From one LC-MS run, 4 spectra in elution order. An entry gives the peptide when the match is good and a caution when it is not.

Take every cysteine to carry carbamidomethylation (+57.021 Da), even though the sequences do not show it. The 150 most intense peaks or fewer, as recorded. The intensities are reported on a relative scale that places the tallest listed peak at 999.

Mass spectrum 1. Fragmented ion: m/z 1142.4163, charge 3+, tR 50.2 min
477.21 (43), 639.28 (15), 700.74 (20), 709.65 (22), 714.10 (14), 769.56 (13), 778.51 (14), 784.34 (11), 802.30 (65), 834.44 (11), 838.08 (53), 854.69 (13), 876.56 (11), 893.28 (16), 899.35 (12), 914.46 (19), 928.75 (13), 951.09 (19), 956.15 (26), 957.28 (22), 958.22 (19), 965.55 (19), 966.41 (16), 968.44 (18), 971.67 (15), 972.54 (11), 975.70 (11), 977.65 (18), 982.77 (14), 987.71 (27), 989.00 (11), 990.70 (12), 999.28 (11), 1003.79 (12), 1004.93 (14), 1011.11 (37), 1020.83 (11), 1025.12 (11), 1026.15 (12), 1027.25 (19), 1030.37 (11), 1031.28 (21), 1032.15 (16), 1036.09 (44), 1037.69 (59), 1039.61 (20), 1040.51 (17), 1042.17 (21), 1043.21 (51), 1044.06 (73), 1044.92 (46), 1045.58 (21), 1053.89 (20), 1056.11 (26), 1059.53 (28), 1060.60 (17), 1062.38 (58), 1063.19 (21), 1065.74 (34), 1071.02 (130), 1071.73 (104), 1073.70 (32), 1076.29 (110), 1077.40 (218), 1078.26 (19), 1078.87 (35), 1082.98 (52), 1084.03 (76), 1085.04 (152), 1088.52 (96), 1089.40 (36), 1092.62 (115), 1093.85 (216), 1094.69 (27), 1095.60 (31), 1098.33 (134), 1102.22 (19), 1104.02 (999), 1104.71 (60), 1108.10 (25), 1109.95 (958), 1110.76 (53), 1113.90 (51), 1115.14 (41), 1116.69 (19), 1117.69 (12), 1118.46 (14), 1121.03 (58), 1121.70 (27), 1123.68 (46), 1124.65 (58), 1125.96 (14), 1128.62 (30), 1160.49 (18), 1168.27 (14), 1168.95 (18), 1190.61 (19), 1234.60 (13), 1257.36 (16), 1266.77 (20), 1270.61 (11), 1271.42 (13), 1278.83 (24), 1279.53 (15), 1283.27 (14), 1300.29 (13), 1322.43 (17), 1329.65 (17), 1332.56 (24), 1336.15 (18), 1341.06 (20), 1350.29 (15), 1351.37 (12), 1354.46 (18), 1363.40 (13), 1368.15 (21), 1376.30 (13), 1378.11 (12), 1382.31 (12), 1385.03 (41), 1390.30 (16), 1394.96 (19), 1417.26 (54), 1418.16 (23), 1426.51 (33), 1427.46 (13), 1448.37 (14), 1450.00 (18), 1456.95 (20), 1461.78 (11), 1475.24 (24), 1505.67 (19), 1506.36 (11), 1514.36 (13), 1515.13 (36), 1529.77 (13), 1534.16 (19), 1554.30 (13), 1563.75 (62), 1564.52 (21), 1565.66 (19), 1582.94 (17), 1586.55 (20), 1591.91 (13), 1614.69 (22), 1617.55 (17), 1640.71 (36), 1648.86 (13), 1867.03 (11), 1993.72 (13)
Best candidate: TPTPLM[Oxidation]ANDS[Phospho]TETS[Phospho]EAGEEEEDHEGDSENK
Probability: 30%
Close rivals: TPTPLM[Oxidation]ANDSTET[Phospho]S[Phospho]EAGEEEEDHEGDSENK (15%); TPTPLM[Oxidation]ANDS[Phospho]TET[Phospho]SEAGEEEEDHEGDSENK (15%); T[Phospho]PTPLM[Oxidation]ANDSTETS[Phospho]EAGEEEEDHEGDSENK (5%)
Localization is not certain.
Marked peaks (top candidate): 477.21 -> y4, 802.30 -> y14^2, 838.08 -> y15^2 +A, 1385.03 -> y24^2, 1563.75 -> y27^2 +PLM[Oxidation], 1475.24 -> b26^2, 1586.55 -> y14-NH3, 956.15 -> b18-H3PO4^2, 1085.04 -> b20-H3PO4^2, 1076.29 -> y29-H3PO4^3 or y28^3, 1109.95 -> prec-H3PO4^3

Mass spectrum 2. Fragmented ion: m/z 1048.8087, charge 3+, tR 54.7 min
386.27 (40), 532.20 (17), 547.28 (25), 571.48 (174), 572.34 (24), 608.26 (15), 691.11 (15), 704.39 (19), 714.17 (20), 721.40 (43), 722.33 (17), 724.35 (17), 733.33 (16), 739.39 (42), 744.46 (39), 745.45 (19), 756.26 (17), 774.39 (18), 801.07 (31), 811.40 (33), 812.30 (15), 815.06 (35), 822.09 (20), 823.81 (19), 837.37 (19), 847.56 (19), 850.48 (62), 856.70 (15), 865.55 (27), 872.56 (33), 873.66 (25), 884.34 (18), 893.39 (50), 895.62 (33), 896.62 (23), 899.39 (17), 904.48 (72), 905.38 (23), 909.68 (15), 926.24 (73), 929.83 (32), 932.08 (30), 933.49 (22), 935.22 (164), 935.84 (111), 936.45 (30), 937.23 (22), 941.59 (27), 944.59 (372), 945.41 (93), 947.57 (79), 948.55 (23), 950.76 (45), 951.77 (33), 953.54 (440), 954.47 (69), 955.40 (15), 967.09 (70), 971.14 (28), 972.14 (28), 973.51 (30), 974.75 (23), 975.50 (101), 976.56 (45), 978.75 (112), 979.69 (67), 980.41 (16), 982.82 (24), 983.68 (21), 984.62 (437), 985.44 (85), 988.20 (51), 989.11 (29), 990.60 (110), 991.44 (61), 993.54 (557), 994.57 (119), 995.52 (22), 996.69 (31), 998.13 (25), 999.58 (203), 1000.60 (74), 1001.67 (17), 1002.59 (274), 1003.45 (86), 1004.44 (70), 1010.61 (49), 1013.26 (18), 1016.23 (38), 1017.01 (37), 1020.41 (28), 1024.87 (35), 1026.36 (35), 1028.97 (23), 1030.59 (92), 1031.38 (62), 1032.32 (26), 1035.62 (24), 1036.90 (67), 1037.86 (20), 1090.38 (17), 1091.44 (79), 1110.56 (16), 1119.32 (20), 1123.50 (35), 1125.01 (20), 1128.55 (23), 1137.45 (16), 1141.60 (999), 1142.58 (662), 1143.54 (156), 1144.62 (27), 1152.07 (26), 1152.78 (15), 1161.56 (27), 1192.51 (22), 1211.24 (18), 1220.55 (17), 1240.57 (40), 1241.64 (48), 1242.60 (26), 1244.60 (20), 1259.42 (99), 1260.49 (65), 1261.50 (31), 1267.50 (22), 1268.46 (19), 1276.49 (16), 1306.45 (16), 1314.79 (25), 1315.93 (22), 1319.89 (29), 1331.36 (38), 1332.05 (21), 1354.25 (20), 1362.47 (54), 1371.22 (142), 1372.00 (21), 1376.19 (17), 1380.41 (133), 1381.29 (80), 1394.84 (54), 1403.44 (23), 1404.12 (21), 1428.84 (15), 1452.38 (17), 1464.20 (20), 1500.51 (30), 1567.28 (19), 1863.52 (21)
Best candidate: S[Phospho]AT[Phospho]PATDGRATPATEESTVPATQSSALPAAK
Probability: 25%
Close rivals: S[Phospho]ATPATDGRAT[Phospho]PATEESTVPATQSSALPAAK (15%); SAT[Phospho]PATDGRAT[Phospho]PATEESTVPATQSSALPAAK (15%); SAT[Phospho]PAT[Phospho]DGRATPATEESTVPATQSSALPAAK (10%)
Localization is not certain.
Marked peaks (top candidate): 386.27 -> y4, 744.46 -> y8, 872.56 -> y9 +Q, 973.51 -> y10 +T, 1141.60 -> y12 +PA, 571.48 -> y12^2, 1240.57 -> y13 +V, 978.75 -> y20^2, 1002.59 -> b19^2, 1380.41 -> b27^2, 990.60 -> b10-H3PO4, 1091.44 -> b11-H3PO4, 1259.42 -> b13-H3PO4, 1152.07 -> b23-H3PO4^2, 1331.36 -> b27-H3PO4^2, 1371.22 -> b27-H2O^2, 993.54 -> y30^3 or b19-H2O^2, 991.44 -> b10-H3PO4 isotope, 1260.49 -> b13-H3PO4 isotope

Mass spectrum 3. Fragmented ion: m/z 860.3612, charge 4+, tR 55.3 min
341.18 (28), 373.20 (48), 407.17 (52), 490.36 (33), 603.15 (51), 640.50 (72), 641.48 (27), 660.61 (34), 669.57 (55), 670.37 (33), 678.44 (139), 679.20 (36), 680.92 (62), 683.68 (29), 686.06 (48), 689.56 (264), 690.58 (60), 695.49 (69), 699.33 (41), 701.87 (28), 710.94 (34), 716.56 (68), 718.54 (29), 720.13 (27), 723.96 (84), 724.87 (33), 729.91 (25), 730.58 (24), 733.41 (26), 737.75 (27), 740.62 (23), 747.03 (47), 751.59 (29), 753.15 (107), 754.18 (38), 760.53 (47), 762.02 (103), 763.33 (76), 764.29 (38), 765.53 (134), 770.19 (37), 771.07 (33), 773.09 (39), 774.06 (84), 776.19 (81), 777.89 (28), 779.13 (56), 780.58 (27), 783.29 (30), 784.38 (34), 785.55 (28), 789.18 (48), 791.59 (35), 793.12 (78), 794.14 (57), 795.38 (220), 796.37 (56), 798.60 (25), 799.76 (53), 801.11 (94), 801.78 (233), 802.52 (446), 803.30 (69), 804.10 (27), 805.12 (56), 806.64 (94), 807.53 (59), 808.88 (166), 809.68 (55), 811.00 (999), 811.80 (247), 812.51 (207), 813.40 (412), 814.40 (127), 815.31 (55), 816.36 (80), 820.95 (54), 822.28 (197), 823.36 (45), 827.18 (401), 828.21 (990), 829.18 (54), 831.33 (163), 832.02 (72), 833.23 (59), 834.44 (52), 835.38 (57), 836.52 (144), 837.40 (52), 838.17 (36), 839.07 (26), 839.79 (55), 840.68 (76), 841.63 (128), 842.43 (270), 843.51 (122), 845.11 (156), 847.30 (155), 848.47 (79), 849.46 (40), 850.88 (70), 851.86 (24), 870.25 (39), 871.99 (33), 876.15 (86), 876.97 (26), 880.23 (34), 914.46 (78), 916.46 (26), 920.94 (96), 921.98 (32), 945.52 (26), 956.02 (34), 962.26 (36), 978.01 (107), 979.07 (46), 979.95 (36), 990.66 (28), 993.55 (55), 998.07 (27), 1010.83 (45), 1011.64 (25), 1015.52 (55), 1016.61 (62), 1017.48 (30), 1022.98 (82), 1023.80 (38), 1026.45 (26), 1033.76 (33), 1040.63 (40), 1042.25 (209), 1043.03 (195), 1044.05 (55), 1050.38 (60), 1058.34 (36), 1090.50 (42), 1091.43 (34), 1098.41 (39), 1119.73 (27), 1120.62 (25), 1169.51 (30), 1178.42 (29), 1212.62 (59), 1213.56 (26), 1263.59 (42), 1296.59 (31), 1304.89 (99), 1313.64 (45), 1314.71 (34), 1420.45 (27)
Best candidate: T[Phospho]EDERITNHEDGS[Phospho]PVNEPNETTPLTEPEK
Probability: 55%
Close rivals: TEDERIT[Phospho]NHEDGS[Phospho]PVNEPNETTPLTEPEK (35%); T[Phospho]EDERIT[Phospho]NHEDGSPVNEPNETTPLTEPEK (5%)
Localization is not certain.
Marked peaks (top candidate): 373.20 -> y3 +PEK, 813.40 -> y7, 914.46 -> y8 +T, 1015.52 -> y9 +T, 678.44 -> y12^2 +PNE, 920.94 -> b15^2, 978.01 -> b16^2 +N, 808.88 -> b20^3, 842.43 -> b21^3 +T, 1022.98 -> b26^3, 795.38 -> y7-H2O, 827.18 -> b7-H3PO4, 774.06 -> b13-H3PO4^2, 822.28 -> b14-H3PO4^2, 993.55 -> b17-H3PO4^2, 776.19 -> b20-H3PO4^3, 1042.25 -> b18-H3PO4^2 or b17^2, 796.37 -> y7-H2O isotope, 814.40 -> y7 isotope

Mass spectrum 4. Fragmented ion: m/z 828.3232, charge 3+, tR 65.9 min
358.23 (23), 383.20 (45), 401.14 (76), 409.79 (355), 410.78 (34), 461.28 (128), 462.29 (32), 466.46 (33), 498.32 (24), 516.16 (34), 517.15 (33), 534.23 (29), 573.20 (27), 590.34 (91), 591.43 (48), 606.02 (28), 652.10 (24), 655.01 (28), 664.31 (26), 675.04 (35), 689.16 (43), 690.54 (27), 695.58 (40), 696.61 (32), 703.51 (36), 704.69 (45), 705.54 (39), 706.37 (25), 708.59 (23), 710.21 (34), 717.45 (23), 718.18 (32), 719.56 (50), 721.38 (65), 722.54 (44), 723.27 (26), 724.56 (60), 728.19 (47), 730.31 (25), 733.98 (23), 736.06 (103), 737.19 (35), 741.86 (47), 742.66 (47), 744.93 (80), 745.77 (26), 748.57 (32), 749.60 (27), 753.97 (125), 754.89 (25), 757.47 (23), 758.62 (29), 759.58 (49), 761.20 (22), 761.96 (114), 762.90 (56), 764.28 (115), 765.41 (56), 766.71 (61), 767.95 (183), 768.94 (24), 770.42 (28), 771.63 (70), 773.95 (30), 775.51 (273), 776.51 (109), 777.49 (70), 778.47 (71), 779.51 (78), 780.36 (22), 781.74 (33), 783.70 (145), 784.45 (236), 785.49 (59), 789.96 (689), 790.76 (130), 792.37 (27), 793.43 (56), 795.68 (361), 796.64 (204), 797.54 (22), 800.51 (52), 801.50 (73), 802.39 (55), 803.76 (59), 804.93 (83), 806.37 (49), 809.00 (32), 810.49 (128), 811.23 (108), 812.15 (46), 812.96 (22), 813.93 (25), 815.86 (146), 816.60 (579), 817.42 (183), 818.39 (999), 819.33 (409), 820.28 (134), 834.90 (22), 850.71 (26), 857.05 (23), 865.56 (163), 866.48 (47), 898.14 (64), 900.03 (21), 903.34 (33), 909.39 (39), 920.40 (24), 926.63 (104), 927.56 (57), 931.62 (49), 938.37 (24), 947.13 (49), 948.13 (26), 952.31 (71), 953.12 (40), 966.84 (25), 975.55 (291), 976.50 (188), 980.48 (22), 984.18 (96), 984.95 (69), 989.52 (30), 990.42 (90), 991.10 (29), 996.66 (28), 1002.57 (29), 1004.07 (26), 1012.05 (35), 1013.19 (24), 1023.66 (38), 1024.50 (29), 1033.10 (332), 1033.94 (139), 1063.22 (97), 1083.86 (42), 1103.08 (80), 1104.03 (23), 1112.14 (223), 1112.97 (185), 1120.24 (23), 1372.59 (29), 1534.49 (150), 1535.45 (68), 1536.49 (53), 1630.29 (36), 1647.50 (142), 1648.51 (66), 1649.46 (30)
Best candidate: EMGTDGYS[Phospho]DSEHYLPMEGQTR
Probability: 90%
Close rivals: EMGTDGYSDS[Phospho]EHYLPMEGQTR (5%)
Localization is not certain.
Marked peaks (top candidate): 461.28 -> y4, 590.34 -> y5 +E, 721.38 -> y6 +M, 818.39 -> y7 +P, 409.79 -> y7^2, 865.56 -> y14^2, 975.55 -> y16^2 +GY, 1033.10 -> y17^2 +D, 1112.14 -> y19^2 +GT, 534.23 -> b5, 816.60 -> y14-H3PO4^2, 926.63 -> y16-H3PO4^2, 984.18 -> y17-H3PO4^2, 1063.22 -> y19-H3PO4^2, 1103.08 -> y19-H2O^2, 1534.49 -> b13-H2O, 767.95 -> b13-H2O^2, 1647.50 -> b14-H2O, 784.45 -> b14-H3PO4^2, 795.68 -> prec-H3PO4^3, 462.29 -> y4 isotope, 819.33 -> y7 isotope, 1535.45 -> b13-H2O isotope, 1648.51 -> b14-H2O isotope

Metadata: The sample was taken from Mus musculus. Global hippocampal phosphoproteome profiling of the 5XFAD familial Alzheimer's disease mouse model versus wild-type mice across three ages (three, six and nine months) with equal numbers of males and females. These runs belong to the nine-month time point. Recorded for this sample: material: hippocampus; time: 9 months of age; extract: TiO2-enriched phosphopeptides. Enzymatic digestion was performed using trypsin. Spectra were recorded on LTQ Orbitrap Elite using CID fragmentation. Low-resolution MS/MS; allow 0.5 m/z on fragment masses.